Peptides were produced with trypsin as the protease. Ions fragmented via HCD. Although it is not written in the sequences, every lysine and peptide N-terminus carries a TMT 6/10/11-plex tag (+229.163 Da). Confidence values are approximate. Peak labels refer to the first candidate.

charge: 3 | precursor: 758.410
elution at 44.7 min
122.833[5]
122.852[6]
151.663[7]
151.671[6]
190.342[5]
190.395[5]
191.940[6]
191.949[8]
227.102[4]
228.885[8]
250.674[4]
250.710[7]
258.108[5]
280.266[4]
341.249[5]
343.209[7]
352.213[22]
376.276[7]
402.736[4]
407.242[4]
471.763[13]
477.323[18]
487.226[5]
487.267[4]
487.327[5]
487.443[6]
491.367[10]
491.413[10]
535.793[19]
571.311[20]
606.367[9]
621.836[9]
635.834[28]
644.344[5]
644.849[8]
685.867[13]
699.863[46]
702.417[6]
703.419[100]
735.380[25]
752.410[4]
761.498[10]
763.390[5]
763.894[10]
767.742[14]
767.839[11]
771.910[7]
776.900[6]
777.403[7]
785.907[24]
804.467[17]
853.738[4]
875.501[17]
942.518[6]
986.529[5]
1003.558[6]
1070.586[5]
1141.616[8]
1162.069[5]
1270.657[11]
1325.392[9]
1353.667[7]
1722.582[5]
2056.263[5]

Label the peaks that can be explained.
376.276: y1+; 477.323: y2+; 606.367: y3+; 703.419: y4+; 352.213: y4++; 804.467: y5+; 402.736: y5++; 875.501: y6+; 1003.558: y7+; 407.242: b6++; 942.518: b7+; 471.763: b7++; 1070.586: b9+; 535.793: b9++; 1141.616: b10+; 571.311: b10++; 1270.657: b11+; 635.834: b11++; 699.863: b12++; 735.380: b13++; 785.907: b14++; 986.529: y7-NH3+; 621.836: y10-H2O++; 776.900: b14-H2O++; 752.410: precursor-H2O+++; 227.102: internal PE; 258.108: internal EQ; 777.403: b14-H2O++ isotope

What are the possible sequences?
RAEVGAEAGAEQATPETK (prob. 0.99)

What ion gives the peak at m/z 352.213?
Peak at m/z 352.213, assigned y4++: the last 4 residues (PETK), charge 2+.

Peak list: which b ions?
b6, b7, b9, b10, b11, b12, b13 and b14.